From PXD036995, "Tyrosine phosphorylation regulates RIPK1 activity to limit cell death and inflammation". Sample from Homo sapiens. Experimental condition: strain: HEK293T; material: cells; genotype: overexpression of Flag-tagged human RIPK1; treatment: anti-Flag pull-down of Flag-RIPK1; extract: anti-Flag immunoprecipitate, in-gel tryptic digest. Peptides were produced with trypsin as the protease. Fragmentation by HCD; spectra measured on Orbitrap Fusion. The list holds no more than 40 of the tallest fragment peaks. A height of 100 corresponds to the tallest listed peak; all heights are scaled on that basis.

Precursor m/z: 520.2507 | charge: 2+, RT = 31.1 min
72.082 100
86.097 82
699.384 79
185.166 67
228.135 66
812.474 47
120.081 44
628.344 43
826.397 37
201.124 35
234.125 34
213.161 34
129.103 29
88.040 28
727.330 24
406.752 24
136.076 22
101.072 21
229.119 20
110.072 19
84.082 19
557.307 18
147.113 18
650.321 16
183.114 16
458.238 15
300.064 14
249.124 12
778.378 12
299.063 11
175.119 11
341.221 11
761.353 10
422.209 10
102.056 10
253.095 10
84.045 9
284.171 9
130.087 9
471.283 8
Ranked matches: {"NFQDIM[Oxidation]QK": "99%"}
Modified residues: oxidation on M6; Formula: C44H70N12O15S; Calculated mass: 1038.4804 Da; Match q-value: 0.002; Neutral mass: 1038.487 Da
Assignments: y_1+ 147.113; y_3+ 422.209; y_5+ 650.321; y_6+ 778.378; y_1-H2O+ 129.103; y_1-NH3+ 130.087; y_6-NH3+ 761.353; a_2+ 234.125; imm. Q-NH3 84.045; imm. K-NH3 84.082; imm. L/I 86.097; imm. D 88.040; imm. Q 101.072; imm. F 120.081